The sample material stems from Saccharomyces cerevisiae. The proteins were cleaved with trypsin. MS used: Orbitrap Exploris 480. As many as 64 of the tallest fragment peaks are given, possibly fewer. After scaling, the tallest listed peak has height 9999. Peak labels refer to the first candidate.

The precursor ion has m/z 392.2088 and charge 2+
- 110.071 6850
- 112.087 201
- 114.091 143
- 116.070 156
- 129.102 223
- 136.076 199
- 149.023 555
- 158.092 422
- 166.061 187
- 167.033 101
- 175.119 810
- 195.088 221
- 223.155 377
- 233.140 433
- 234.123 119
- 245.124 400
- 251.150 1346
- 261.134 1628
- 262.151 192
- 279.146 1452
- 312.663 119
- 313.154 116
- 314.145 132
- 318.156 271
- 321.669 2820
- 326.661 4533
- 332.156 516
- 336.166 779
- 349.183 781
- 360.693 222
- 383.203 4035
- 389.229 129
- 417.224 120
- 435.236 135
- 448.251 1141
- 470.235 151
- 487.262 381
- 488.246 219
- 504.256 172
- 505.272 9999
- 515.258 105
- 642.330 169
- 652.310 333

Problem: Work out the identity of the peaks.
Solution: 505.272 y5, 110.071 immonium H, 383.203 prec-H2O++, 321.669 y6++, 261.134 b2-H2O, 279.146 b2, 251.150 a2, 448.251 y4, 175.119 y1, 349.183 y3, 336.166 b3, 332.156 y3-NH3, 158.092 y1-NH3, 245.124 y2-NH3, 487.262 y5-H2O, 318.156 b3-H2O, 195.088 HG internal, 488.246 y5-NH3, 112.087 immonium R-NH3, 262.151 y2, 504.256 b5-H2O, 642.330 y6, 114.091 a1, 435.236 b4, 417.224 b4-H2O, 312.663 y6-H2O++, 313.154 y6-NH3++

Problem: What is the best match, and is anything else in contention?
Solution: [Formyl]-IHGVSSR
Conf.: 0.85